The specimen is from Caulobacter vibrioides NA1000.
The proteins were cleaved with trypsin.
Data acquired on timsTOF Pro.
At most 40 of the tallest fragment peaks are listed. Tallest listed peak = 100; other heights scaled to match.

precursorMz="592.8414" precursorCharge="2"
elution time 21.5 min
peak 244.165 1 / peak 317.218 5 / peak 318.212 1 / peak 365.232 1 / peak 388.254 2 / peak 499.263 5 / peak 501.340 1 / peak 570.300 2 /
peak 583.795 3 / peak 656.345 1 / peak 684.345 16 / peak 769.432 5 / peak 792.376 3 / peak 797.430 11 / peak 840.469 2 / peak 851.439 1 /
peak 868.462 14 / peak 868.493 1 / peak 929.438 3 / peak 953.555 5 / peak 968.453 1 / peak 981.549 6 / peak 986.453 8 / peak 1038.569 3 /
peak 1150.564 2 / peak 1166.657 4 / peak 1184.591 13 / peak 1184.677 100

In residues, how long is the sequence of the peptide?
12 residues long.

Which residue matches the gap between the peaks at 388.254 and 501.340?
The separation is 113.086, consistent with leucine or isoleucine (L/I) at residue mass 113.084.

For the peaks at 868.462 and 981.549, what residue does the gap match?
A gap of 113.087 fits leucine or isoleucine (L/I), residue mass 113.084.

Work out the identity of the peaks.
y3 at 317.218; y4 at 388.254; b5 at 499.263; y5 at 501.340; b6 at 570.300; a7 at 656.345; b7 at 684.345; a8 at 769.432; b8 at 797.430; a9 at 840.469; b9-NH3 at 851.439; b9 at 868.462; y9-H2O at 868.493; a10 at 953.555; b10 at 981.549; b11 at 1038.569; p at 1184.677

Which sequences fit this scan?
RAAAEANLALGK
Confidence in the match: near certain, 99%

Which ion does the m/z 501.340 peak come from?
The peak at m/z 501.340 is assigned to y5, which represents the last 5 residues (LALGK), charge 1+.